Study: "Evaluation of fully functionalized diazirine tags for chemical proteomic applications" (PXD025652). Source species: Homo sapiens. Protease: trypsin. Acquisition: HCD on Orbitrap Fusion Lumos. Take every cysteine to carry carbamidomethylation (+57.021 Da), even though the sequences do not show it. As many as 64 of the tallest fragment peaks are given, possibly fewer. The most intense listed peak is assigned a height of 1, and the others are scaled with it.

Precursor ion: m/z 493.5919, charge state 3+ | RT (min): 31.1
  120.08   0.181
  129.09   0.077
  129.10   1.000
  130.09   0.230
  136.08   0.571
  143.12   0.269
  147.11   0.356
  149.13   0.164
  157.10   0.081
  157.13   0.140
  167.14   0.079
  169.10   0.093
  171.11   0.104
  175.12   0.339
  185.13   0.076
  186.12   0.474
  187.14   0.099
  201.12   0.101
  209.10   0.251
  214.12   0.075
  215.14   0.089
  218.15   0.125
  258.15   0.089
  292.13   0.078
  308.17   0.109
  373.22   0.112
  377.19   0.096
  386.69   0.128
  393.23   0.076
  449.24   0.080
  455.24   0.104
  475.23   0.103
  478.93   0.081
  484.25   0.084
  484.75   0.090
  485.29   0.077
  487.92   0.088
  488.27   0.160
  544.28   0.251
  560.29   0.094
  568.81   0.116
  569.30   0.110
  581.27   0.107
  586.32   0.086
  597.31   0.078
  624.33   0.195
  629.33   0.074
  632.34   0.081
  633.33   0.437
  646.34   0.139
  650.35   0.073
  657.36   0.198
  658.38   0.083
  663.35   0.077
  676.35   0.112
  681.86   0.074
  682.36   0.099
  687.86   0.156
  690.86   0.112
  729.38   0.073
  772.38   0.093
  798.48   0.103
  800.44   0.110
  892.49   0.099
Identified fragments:
136.08 Imm-Y
175.12 y1
186.12 a2
214.12 b2
373.22 y3
393.23 y7 2+
544.28 y5
560.29 y10-NH3 2+
568.81 y10 2+
624.33 y11-H2O 2+
633.33 y11 2+
657.36 y6
Proposed peptides:
#1 NVESYTKLGNPTR	almost certain, 99%
Elemental formula: C63H103N19O22
Monoisotopic mass: 1477.7525 Da
Error: +0.9 ppm
Bonds covered: 7 of 12
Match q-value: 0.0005
Source protein: Dolichyl-diphosphooligosaccharide--protein glycosyltransferase subunit 1 (RPN1, P04843)
Location: 181-193
Order not fixed by the main ion series: N1-V2, S4-T6, G9-N10, P11-T12